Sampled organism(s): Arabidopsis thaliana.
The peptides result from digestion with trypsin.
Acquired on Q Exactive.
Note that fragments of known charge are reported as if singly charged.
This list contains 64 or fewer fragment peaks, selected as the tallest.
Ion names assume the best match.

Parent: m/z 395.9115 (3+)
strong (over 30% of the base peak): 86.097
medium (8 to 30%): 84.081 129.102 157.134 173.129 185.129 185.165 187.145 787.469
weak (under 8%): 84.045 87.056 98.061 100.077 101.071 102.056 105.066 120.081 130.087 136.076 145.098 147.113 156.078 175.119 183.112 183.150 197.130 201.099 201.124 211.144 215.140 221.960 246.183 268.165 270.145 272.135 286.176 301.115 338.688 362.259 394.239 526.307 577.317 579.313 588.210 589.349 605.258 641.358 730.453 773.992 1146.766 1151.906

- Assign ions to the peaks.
  y1 +K = 147.113 | y2 +V = 246.183 | y6 = 730.453 | y7 +G = 787.469 | y7^2 = 394.239 | b2 +IA = 185.129 | b3 +T = 286.176 | y1-H2O = 129.102 | y1-NH3 = 130.087 | b3-H2O = 268.165 | a2 = 157.134 | int(TI-CO) = 187.145 | int(TI-H2O) = 197.130 | int(TI) = 215.140 | int(GEN) = 301.115 | Imm-E-H2O = 84.045 | Imm-K-NH3 = 84.081 | Imm-L/I = 86.097 | Imm-N = 87.056 | Imm-E = 102.056

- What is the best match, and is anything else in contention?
  IATIGENIKVK
Certainty: 0.99

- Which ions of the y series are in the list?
  y1, y2, y6 and y7.

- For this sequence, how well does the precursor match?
  Against the calculated m/z of 395.9116, the error is -0.2 ppm.